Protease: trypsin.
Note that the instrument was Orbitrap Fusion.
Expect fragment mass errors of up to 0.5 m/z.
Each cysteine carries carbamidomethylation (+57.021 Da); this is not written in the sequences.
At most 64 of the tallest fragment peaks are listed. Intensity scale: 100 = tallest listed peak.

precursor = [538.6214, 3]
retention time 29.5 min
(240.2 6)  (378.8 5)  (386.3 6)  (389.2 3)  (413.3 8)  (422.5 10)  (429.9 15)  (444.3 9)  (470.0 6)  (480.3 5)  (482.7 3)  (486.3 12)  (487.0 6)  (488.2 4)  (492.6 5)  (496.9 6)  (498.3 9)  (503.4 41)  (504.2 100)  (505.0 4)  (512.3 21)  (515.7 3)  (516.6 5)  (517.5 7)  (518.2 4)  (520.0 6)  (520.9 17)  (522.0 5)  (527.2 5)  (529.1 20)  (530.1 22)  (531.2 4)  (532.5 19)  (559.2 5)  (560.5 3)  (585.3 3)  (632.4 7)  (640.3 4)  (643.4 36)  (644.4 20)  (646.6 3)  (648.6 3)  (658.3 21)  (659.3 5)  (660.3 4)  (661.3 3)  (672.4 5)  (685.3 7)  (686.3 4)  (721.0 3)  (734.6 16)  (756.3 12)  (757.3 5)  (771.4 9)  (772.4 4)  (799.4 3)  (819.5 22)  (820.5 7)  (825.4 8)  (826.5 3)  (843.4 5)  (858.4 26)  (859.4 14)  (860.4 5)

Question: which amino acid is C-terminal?
Lysine, i.e. K.

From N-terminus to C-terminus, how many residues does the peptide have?
The peptide has 13 residues.

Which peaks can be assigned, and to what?
498.3 y4
658.3 y5 +C
771.4 y6 +L
858.4 y7 +S
429.9 y7++
486.3 y8++ +I
530.1 b4
643.4 b5 +I
756.3 b6 +I
378.8 b6++
843.4 b7 +S
422.5 b7++
734.6 b12++
480.3 y4-H2O
640.3 y5-H2O
512.3 b4-H2O
825.4 b7-H2O
532.5 parent-H2O+++
531.2 b4 isotope
644.4 b5 isotope
659.3 y5 isotope
757.3 b6 isotope
772.4 y6 isotope
826.5 b7-H2O isotope
859.4 y7 isotope

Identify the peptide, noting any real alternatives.
1) RFPEIISLCDVHK - confident

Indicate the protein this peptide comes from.
Iron-containing alcohol dehydrogenase (PTZ04_01670, A0ABT5UJG5), residues 38 to 50 (not unique: other genes encoding it, 2).

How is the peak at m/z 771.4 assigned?
The peak at m/z 771.4 is the ion y6, which here means the last 6 residues (LCDVHK), charge 1+.